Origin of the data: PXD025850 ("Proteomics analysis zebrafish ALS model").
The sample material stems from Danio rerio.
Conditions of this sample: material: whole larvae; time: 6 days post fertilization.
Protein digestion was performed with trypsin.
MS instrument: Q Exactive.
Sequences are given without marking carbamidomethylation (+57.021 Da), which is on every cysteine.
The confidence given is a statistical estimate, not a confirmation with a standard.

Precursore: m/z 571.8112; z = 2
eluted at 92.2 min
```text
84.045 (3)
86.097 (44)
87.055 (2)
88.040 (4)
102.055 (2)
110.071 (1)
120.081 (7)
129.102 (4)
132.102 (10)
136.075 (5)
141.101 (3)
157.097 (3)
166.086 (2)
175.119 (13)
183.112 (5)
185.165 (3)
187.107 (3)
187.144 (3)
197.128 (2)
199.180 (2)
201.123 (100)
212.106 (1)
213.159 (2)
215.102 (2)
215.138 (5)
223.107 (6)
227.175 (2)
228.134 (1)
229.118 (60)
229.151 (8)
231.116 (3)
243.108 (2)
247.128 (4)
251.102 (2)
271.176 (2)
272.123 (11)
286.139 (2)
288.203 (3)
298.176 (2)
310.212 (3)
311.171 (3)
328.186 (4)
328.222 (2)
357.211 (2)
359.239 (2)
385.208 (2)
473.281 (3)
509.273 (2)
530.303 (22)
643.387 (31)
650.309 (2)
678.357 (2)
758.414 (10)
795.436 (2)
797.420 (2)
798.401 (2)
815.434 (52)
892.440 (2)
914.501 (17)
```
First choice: DLVGDLGNAIR - 0.99
Mods: none | Molecular formula: C48H83N15O17 | Precursor error: -1.1 ppm | Intensity explained: 80% | Cleavages seen: 9 of 10 | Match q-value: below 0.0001 | From protein: Alpha-L-fucosidase (fuca1.1, Q7ZW80) | Protein's organism: Danio rerio | Observed mass: 1141.608 Da | Order taken from the database: D1-L2
Peaks accounted for:
86.097 → Imm-L/I
87.055 → Imm-N
88.040 → a1
129.102 → int VG-CO
157.097 → int VG
175.119 → y1
185.165 → int LV-CO
201.123 → a2
213.159 → int LV
229.118 → b2
243.108 → int GNA
271.176 → y2-NH3
272.123 → int VGD
286.139 → int GDL
288.203 → y2
328.186 → b3
357.211 → a4
359.239 → y3
385.208 → b4
473.281 → y4
530.303 → y5
643.387 → y6
758.414 → y7
797.420 → y8-H2O
798.401 → y8-NH3
815.434 → y8
914.501 → y9